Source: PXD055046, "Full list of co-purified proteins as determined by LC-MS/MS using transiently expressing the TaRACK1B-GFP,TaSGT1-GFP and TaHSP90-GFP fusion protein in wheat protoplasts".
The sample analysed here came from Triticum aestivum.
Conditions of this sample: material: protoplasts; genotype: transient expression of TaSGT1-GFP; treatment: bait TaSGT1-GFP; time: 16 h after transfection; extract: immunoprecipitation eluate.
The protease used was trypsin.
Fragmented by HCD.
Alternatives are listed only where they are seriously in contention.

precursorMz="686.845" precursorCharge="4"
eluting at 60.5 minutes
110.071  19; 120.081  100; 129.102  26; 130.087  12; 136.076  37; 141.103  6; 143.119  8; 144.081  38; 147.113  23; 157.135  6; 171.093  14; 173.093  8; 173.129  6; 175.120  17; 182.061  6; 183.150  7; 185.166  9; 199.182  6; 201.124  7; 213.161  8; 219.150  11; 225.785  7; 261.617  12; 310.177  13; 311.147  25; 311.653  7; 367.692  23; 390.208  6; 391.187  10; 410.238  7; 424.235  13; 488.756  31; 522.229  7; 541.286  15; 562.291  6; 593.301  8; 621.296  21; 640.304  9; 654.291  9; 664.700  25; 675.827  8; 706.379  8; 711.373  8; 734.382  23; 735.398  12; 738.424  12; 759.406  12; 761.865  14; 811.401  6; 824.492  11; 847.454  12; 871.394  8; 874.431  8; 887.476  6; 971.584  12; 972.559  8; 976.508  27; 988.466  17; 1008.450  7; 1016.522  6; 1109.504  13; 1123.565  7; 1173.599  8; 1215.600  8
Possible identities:
#1 RD(-18.01)HMVLLEFVTAAGITHGM(+15.99)DELYK: 85%
PTMs: dehydration on D2 and oxidation on M19
Elemental formula: C122H190N32O36S2
Intensity explained: 65%
Source protein: Green fluorescent protein (GFP, P42212)
Species: Aequorea victoria
Observed mass: 2743.351 Da
Order not fixed by the main ion series: R1-H3, T11-A12, G14-I15, G18-L22
Ion assignments:
120.081: immonium F
136.076: immonium Y
488.756: b8^2+
976.508: b8
129.102: y1-18
311.147: b5^2+
734.382: b6
367.692: b6^2+
147.113: y1
621.296: b5
110.071: immonium H
761.865: y14^2+
1109.504: y9
424.235: b7^2+
310.177: y2
847.454: b7
261.617: b4^2+
130.087: y1-17
391.187: b3
640.304: y11^2+
185.166: internal VL-28
1215.600: y11-64
593.301: a5
173.093: internal TA
675.827: y12^2+
706.379: a6
213.161: internal VL
871.394: y7
522.229: b4
1008.450: y8
201.124: internal VT
1123.565: b9
173.129: internal VT-28
562.291: b9^2+
811.401: y15^2+